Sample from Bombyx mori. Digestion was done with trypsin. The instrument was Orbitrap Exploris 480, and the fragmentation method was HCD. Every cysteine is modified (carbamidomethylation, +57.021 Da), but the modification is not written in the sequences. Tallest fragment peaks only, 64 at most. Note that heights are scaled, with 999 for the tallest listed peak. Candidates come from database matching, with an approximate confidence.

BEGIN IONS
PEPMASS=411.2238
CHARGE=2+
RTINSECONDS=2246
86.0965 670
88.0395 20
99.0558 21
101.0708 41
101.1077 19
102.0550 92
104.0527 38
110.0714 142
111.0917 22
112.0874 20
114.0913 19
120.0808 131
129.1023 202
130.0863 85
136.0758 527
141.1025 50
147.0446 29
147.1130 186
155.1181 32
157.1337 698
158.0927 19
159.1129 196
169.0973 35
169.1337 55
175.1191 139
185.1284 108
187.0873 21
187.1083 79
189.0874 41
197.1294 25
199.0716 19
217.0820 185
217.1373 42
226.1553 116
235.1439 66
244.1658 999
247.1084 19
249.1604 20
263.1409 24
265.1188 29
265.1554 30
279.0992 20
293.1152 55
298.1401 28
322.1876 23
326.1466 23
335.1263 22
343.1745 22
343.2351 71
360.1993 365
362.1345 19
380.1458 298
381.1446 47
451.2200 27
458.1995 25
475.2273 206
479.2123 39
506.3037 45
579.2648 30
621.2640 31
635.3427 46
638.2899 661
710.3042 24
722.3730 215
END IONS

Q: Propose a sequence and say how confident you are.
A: VSEYVPK (99%)

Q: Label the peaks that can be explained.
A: 101.1077 (K immonium) | 102.0550 (E immonium) | 129.1023 (y1-18) | 130.0863 (y1-17) | 136.0758 (Y immonium) | 147.1130 (y1) | 159.1129 (a2) | 169.0973 (b2-18) | 187.1083 (b2) | 226.1553 (y2-18) | 244.1658 (y2) | 298.1401 (b3-18) | 343.2351 (y3) | 362.1345 (int(SEY-18)) | 380.1458 (int(SEY)) | 451.2200 (a4) | 479.2123 (b4) | 506.3037 (y4) | 635.3427 (y5) | 722.3730 (y6)

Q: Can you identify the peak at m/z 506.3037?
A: m/z 506.3037 is identified as y4, representing the last 4 residues (YVPK), charge 1+.

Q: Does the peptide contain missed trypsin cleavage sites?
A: The peptide contains none.